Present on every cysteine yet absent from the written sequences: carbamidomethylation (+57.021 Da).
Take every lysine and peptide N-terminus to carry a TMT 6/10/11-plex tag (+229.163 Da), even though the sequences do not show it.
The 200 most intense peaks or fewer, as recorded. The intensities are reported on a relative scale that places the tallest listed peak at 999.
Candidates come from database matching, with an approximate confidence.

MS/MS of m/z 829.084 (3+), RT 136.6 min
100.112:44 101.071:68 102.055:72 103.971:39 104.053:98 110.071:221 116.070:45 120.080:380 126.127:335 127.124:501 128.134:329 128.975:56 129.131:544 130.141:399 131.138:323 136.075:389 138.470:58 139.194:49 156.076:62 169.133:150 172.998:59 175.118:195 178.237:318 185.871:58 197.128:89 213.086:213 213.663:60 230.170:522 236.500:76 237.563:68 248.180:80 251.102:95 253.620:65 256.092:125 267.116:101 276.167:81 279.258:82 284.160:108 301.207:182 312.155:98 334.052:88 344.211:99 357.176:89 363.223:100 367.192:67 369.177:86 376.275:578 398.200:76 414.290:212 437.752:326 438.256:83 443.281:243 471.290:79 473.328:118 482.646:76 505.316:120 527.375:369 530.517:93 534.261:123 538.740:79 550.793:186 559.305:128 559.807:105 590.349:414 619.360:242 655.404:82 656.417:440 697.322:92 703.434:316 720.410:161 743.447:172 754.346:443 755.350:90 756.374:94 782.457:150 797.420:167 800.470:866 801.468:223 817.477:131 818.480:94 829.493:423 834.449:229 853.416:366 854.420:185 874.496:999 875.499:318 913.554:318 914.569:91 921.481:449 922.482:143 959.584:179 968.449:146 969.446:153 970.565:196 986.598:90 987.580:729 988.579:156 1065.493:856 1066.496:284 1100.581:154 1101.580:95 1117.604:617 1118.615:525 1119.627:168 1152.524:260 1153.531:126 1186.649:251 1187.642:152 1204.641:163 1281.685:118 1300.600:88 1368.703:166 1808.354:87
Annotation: 175.118 = y1 +R, 276.167 = y2 +T, 534.261 = y5 +NGS, 697.322 = y6 +Y, 754.346 = y7 +G, 853.416 = y8 +V, 968.449 = y9 +D, 1065.493 = y10 +P, 1152.524 = y11 +S, 301.207 = b1 +A, 414.290 = b2 +L, 527.375 = b3 +I, 656.417 = b4 +E, 743.447 = b5 +S, 800.470 = b6 +G, 913.554 = b7 +L, 1186.649 = b10 +GTD, 782.457 = b6-H2O, 312.155 = int PDV, 369.177 = int PDVG, 102.055 = immonium E, 120.080 = immonium F, 136.075 = immonium Y, 230.170 = cleaved tag, 126.127 = reporter, 127.124 = reporter, 128.134 = reporter, 129.131 = reporter, 130.141 = reporter, 131.138 = reporter, 755.350 = y7 M+1, 801.468 = b6 M+1, 854.420 = y8 M+1, 969.446 = y9 M+1, 1066.496 = y10 M+1, 1153.531 = y11 M+1, 1187.642 = b10 M+1
Candidate peptides:
- ALIESGLGTDFSPDVGYNGSTR [high, 99%]
Mods: only the fixed ones; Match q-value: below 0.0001; From protein: Pitrilysin metalloproteinase 1 (PITRM1, A0ABI7Z466); Protein positions: 362-383

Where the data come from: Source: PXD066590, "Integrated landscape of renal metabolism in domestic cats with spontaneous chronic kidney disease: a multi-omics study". Derived from Felis catus. The sample: material: kidney cortex. Digest: trypsin. Instrument = Orbitrap Fusion Lumos.